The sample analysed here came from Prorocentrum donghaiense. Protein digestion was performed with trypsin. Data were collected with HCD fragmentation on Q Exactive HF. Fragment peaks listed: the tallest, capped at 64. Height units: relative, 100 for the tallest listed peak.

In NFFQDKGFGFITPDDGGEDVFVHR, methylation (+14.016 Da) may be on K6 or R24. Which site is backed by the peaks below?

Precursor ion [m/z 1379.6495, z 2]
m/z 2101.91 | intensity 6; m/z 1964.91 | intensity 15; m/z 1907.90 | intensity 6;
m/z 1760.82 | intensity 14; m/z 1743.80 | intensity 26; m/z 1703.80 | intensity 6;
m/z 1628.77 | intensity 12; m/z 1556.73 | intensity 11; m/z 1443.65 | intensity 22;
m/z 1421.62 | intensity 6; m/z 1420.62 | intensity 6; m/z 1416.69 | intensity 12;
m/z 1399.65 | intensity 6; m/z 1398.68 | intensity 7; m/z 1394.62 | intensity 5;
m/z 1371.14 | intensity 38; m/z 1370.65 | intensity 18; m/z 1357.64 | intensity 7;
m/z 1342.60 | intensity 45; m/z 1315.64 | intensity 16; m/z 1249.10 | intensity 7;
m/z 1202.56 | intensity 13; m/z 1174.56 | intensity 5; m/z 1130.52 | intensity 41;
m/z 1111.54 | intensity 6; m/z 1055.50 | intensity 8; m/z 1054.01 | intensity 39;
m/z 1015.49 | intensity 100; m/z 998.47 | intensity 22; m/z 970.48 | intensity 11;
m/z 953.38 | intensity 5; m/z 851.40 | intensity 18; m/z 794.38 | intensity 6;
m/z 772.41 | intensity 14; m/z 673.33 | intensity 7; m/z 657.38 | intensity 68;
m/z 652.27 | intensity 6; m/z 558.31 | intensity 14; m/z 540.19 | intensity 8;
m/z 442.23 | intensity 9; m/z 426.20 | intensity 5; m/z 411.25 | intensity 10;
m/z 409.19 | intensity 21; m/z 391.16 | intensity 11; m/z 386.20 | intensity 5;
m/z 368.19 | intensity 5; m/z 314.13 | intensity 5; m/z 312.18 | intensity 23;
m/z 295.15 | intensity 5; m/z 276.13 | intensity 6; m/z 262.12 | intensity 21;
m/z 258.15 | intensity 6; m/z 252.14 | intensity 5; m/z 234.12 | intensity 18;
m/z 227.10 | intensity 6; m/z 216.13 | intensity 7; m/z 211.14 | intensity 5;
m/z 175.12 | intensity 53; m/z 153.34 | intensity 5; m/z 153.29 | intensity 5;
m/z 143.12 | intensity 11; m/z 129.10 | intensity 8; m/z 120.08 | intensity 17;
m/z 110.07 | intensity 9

The peptide is NFFQDK[Methyl]GFGFITPDDGGEDVFVHR, with the modification on K6. On the basis of y1 at 175.12, y5 at 657.38 and y9 at 1015.49, the site that fits is K6, not R24.

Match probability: 0.90
What each peak is: 110.07 imm(H) | 120.08 imm(F) | 175.12 y1 | 234.12 a2 | 258.15 DK[Methyl] internal | 262.12 b2 | 276.13 FQ internal | 295.15 y2-NH3 | 312.18 y2 | 314.13 TPD internal | 386.20 QDK[Methyl] internal | 391.16 FQD internal | 409.19 b3 | 411.25 y3 | 558.31 y4 | 652.27 b5 | 657.38 y5 | 772.41 y6 | 794.38 b6 | 851.40 b7 | 970.48 a8 | 998.47 b8 | 1015.49 y9 | 1054.01 y19++ | 1055.50 b9 | 1111.54 y20++ | 1130.52 y10 | 1174.56 a10 | 1202.56 b10 | 1249.10 y22++ | 1315.64 b11 | 1342.60 y12 | 1370.65 parent-H2O++ | 1371.14 parent-NH3++ | 1398.68 b12-H2O | 1416.69 b12 | 1443.65 y13 | 1556.73 y14 | 1628.77 b14 | 1703.80 y15 | 1743.80 b15 | 1760.82 y16 | 1907.90 y17 | 1964.91 y18 | 2101.91 b19